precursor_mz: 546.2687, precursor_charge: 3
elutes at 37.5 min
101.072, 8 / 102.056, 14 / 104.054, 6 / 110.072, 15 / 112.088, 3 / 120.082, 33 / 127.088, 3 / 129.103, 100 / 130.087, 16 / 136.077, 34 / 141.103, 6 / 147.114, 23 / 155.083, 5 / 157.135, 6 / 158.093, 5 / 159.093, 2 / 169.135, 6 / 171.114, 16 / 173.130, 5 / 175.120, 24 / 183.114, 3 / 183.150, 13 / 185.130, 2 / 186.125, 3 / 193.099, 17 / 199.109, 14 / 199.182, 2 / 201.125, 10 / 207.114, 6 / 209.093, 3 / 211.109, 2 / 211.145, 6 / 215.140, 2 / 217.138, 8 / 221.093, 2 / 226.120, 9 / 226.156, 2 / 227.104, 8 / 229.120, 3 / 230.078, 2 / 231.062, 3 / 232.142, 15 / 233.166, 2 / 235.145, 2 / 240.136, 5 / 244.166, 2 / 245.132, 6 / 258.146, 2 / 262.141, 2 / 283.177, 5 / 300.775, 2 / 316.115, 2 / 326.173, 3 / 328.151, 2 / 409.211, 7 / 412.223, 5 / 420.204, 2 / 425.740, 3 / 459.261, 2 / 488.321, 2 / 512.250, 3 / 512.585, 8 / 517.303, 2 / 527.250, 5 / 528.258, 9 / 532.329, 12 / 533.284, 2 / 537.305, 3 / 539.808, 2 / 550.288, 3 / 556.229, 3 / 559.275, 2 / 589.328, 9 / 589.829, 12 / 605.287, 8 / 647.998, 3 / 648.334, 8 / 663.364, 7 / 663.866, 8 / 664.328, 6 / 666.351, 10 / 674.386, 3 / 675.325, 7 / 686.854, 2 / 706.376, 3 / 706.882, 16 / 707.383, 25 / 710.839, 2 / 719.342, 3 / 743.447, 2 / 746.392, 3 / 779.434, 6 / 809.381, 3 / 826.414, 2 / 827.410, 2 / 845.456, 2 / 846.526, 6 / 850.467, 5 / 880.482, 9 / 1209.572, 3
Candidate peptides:
1) TPEVDDEALEKFDK via the M+1 peak (90%)
Modified residues: none; Theoretical neutral mass: 1634.7675 Da; Neutral mass: 1635.784 Da (M+1 peak); Order not fixed by the main ion series: D5-E7
Interpreted peaks: y1-H2O at 129.103; imm F at 120.082; y1 at 147.114; y1-NH3 at 130.087; a2 at 171.114; b2 at 199.109; imm E at 102.056; y5 at 666.351; y10++ at 605.287; y5-H2O at 648.334; y13+++ 13C at 512.585; y3 at 409.211; y6 at 779.434; y7 at 850.467; y13+++ at 512.250; y10 at 1209.572; PEV internal at 326.173; y4 at 537.305; y12++ at 719.342; PEVDD internal at 556.229; y7++ at 425.740; b3 at 328.151; y2 at 262.141; DEA internal at 316.115; y12-NH3++ at 710.839

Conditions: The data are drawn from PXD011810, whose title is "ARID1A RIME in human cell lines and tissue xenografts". The sample comes from Homo sapiens. The sample: treatment: BRG1 immunoprecipitation; extract: chromatin-bound proteins (RIME); method: Q Exactive HF, data-dependent MS2, label-free. Digestion was done with trypsin. The peptide ions were fragmented by HCD.